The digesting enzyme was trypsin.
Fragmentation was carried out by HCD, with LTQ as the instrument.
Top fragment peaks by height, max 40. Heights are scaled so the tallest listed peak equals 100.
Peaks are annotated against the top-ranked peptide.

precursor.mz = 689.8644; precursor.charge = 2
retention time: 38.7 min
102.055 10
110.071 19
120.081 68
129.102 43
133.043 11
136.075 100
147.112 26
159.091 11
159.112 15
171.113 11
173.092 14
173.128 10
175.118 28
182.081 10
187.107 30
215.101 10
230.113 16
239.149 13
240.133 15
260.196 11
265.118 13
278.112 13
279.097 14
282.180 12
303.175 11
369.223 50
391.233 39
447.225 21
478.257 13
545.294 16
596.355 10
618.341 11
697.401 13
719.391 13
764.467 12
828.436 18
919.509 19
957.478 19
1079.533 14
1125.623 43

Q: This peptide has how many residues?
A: Peptide length = 13 residues.

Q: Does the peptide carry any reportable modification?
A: Yes. Present: carbamidomethylation on C4.

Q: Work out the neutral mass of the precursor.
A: 1377.714 Da; that is (m/z − 1.00728) times 2.

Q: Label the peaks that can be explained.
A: 147.11 = y1 | 260.20 = y2 | 719.39 = y7 | 919.51 = y9 | 1079.53 = y10 | 187.11 = b2 | 129.10 = y1-H2O | 282.18 = b3-H2O | 159.11 = a2 | 133.04 = imm(C(cam))

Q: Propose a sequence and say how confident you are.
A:
  VSLC(cam)SLSDGTVLK, 0.99

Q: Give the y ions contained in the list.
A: y1, y2, y7, y9 and y10.